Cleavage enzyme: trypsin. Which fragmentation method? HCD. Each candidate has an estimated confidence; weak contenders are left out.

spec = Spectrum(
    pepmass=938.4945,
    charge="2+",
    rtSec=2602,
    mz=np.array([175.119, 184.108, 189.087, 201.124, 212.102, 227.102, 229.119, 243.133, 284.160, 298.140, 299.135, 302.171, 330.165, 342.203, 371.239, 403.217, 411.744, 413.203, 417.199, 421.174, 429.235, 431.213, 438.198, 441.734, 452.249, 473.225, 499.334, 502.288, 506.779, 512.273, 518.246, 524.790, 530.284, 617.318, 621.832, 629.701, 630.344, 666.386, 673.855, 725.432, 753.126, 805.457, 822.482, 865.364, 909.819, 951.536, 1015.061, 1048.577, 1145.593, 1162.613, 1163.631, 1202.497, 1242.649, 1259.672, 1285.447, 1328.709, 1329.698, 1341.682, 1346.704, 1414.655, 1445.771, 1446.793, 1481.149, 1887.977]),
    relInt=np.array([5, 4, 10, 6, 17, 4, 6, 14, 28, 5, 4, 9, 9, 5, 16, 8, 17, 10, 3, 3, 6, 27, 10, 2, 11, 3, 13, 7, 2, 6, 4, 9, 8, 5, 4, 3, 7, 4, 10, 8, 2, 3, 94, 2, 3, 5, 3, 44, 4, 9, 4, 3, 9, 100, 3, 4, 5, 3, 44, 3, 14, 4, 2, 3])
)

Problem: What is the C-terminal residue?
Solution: That is arginine (R).

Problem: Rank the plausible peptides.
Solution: TSLEVSPNPEPPEKPVR
ID confidence: 0.99
Could also be: none

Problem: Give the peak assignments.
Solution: 175.119 is y1 +R | 371.239 is y3 +PV | 499.334 is y4 +K | 725.432 is y6 +PE | 822.482 is y7 +P | 1048.577 is y9 +PE | 524.790 is y9++ | 1162.613 is y10 +N | 1259.672 is y11 +P | 630.344 is y11++ | 1346.704 is y12 +S | 673.855 is y12++ | 1445.771 is y13 +V | 189.087 is b2 +TS | 302.171 is b3 +L | 431.213 is b4 +E | 530.284 is b5 +V | 617.318 is b6 +S | 805.457 is y7-NH3 | 1145.593 is y10-NH3 | 1242.649 is y11-NH3 | 621.832 is y11-NH3++ | 284.160 is b3-H2O | 413.203 is b4-H2O | 512.273 is b5-H2O | 403.217 is a4 | 502.288 is a5 | 184.108 is PN-CO internal | 201.124 is SL internal | 212.102 is PN internal | 227.102 is PE internal | 229.119 is EV internal | 243.133 is LE internal | 299.135 is SPN internal | 330.165 is SLE internal | 342.203 is LEV internal | 429.235 is SLEV internal | 438.198 is PNPE internal | 452.249 is PPEK internal